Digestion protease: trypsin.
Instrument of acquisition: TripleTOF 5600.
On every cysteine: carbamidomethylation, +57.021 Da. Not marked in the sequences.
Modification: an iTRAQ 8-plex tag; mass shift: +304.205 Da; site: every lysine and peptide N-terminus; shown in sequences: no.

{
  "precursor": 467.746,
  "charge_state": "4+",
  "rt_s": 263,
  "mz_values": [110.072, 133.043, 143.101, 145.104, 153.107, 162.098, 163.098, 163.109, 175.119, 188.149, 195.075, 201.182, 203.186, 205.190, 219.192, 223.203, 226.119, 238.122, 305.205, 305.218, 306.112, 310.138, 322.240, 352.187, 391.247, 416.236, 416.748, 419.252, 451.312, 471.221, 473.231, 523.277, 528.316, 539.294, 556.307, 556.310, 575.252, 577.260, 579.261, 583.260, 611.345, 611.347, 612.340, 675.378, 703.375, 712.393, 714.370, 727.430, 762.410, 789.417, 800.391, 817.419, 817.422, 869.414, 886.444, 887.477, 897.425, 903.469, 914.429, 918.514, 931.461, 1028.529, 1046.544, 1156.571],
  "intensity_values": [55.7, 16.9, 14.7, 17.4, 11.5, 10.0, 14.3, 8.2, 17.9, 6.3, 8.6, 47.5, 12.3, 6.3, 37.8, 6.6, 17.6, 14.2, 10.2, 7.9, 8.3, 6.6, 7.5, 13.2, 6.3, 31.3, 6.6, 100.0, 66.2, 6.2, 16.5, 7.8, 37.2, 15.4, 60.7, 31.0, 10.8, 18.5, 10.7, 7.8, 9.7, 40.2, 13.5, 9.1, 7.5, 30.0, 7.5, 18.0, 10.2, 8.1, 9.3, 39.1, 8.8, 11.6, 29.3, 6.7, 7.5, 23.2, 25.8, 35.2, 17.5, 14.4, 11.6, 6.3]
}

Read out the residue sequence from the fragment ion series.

The precursor at m/z 467.746, charge 4+, has a neutral mass of 1866.955 Da.

y ladder (C-terminus first), start = water + proton (19.018):
y1 451.312: +432.294 = K(+304.21)
y2 611.347: +160.035 = C(+57.02)
y3 712.393: +101.046 = T
Difference between MH+ and the last y ion: 1155.57 = a gap of unknown composition

b series | from N-terminus | start H+ (1.007):
b1 419.252: +418.245 = N with the terminal +304.21
b2 556.310: +137.058 = H
b3 703.375: +147.065 = F
b4 817.422: +114.047 = N
b5 931.461: +114.039 = N
b6 1028.529: +97.068 = P
b7 1156.571: +128.042 = Q
Beyond the last b ion, up to the whole peptide (MH+, less water): 693.38 = a gap of unknown composition

NHFNNPQTCK is the matched peptide, and its calculated mass is 1866.962 Da.

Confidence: high, 99%
Peak labels: immonium H = 110.07, immonium C(cam) = 133.04, PQ internal = 226.12, tag ion = 305.21, b_3^2 = 352.19, b_1 = 419.25, y_1 = 451.31, a_2 = 528.32, b_2-17 = 539.29, b_2 = 556.31, y_2 = 611.35, y_2 isotope = 612.34, a_3 = 675.38, b_3 = 703.38, y_3 = 712.39, a_4 = 789.42, b_4-17 = 800.39, b_4 = 817.42, a_5 = 903.47, b_5-17 = 914.43, b_5 = 931.46, b_6 = 1028.53, b_7 = 1156.57